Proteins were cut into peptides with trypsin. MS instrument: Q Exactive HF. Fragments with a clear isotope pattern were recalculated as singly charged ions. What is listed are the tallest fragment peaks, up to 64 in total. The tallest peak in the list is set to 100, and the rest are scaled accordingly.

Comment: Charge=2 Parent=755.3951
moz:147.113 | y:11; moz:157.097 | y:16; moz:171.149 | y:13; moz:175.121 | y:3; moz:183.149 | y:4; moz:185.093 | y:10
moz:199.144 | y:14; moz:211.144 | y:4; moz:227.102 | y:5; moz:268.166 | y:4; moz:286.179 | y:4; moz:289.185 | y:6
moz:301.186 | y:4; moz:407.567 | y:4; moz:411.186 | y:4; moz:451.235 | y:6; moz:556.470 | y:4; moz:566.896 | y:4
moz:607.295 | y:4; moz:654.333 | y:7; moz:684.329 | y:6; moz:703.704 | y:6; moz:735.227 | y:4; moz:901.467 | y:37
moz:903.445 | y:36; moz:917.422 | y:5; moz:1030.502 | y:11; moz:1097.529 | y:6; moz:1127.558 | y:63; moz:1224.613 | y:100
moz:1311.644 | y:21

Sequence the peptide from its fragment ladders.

Precursor record: m/z 755.3951 | charge 2+ | neutral mass 1508.776 Da.

y ions in order from the C-terminus, measured from water plus a proton (19.018):
y1 147.113: +128.095 = K
y3 289.185: +142.072 = maybe A + A
y ion 901.467: +612.282 = a gap that this step does not resolve
y ion 1030.502: +129.035 = E
y ion 1127.558: +97.056 = P
y ion 1224.613: +97.055 = P
y ion 1311.644: +87.031 = S
Delta (MH+ - last y): 198.14 = maybe V + V

b series read N-terminus first; origin at a proton (1.007):
b2 199.144: +198.137 = maybe V + V
b3 286.179: +87.035 = S

Together the steps give [gap 198.137]SPPE[gap 612.282][gap 142.072]K, with each open stretch written as its mass.

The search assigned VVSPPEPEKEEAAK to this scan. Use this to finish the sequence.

VV accounts for the 198.137 gap (calc. 198.137).
PEKEE accounts for the 612.282 gap (calc. 612.276).
AA accounts for the 142.072 gap (calc. 142.074).
Peptide mass: 1508.772 Da (calculated).

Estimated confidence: confident
Marked peaks: 147.113 -> y1; 157.097 -> int SP-CO; 171.149 -> a2; 185.093 -> int SP; 199.144 -> b2; 227.102 -> int PE; 268.166 -> b3-H2O; 286.179 -> b3; 289.185 -> y3; 411.186 -> int SPPE; 451.235 -> y8^2; 901.467 -> y8; 1030.502 -> y9; 1127.558 -> y10; 1224.613 -> y11; 1311.644 -> y12